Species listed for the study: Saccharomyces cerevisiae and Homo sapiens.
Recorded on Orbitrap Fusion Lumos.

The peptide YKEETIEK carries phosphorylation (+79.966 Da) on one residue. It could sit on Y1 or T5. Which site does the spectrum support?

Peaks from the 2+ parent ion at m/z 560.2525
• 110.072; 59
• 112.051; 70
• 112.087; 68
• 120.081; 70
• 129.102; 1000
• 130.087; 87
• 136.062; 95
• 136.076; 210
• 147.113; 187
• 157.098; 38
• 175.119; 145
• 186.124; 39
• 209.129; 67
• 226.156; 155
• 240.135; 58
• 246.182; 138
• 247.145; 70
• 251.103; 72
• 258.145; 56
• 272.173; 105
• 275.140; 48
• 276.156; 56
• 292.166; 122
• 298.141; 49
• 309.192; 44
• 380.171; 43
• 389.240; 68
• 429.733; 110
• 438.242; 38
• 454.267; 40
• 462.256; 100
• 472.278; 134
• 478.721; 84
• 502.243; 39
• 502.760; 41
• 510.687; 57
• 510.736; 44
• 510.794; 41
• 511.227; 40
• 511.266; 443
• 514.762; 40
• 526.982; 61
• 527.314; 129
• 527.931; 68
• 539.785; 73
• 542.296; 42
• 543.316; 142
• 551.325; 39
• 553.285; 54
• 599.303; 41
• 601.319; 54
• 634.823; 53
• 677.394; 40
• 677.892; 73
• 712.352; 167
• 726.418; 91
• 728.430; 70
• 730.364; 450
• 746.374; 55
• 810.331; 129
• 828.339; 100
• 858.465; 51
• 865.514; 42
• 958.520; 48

site: T5 | peptide: YKEET(ph)IEK. Looking at b2+ at 292.166, y7++ at 478.721 and y6+ at 828.339, the match is with T5, not with Y1.

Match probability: 0.99
Fragment annotation:
y1+ +K: 147.113
y2+ +E: 276.156
y3+ +I: 389.240
y6+ +EET(ph): 828.339
y7++ +K: 478.721
b2+ +YK: 292.166
y1-H2O+: 129.102
y1-NH3+: 130.087
y2-H2O+: 258.145
y4-H3PO4+: 472.278
y5-H3PO4+: 601.319
y6-H3PO4+: 730.364
y6-H2O+: 810.331
y7-H3PO4+: 858.465
y7-H3PO4++: 429.733
b2-NH3+: 275.140
b6-H3PO4+: 746.374
precursor-H3PO4++: 511.266
immonium Y: 136.076